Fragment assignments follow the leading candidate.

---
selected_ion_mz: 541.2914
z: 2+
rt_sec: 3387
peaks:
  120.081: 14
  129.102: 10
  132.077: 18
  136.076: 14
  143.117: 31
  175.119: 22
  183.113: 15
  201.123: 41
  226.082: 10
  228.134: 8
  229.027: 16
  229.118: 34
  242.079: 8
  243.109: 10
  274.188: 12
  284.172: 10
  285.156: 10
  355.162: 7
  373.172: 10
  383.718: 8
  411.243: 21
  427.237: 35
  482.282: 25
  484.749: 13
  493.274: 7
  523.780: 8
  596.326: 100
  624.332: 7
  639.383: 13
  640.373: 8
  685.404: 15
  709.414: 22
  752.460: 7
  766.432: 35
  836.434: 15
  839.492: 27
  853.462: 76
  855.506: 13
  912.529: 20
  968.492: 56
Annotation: 175.119: y1 | 274.188: y2 | 411.243: y3 | 482.282: y4 | 596.326: y5 | 709.414: y6 | 766.432: y7 | 383.718: y7²⁺ | 853.462: y8 | 427.237: y8²⁺ | 968.492: y9 | 484.749: y9²⁺ | 229.118: b2 | 373.172: b4 | 836.434: y8-NH3 | 355.162: b4-H2O | 201.123: a2 | 228.134: internal IN | 285.156: internal GIN
Proposed sequence: LDSGINAHVR (0.99)
PTMs: none
Formula: C45H76N16O15
Theoretical neutral mass: 1080.5676 Da
Error: +0.6 ppm
Cleavages seen: 9 of 9
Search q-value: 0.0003
From protein: Caskin-1 (CASKIN1, Q8WXD9)
Protein positions: 241-250
Taxon: Homo sapiens

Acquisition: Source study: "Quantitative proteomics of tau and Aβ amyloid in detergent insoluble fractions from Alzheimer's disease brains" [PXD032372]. Organism(s): Homo sapiens. Sarkosyl-insoluble pellets from frontal cortex of Alzheimer's disease brains were analysed by quantitative proteomics to measure amyloid-beta and tau peptides and their modifications. All runs are from AD brains; there is no control group. Recorded for this sample: material: frontal cortex; clinical group: Alzheimer's disease. Proteolytic enzyme: trypsin. The peptide ions were fragmented by HCD; the mass spectrometer was Orbitrap Eclipse.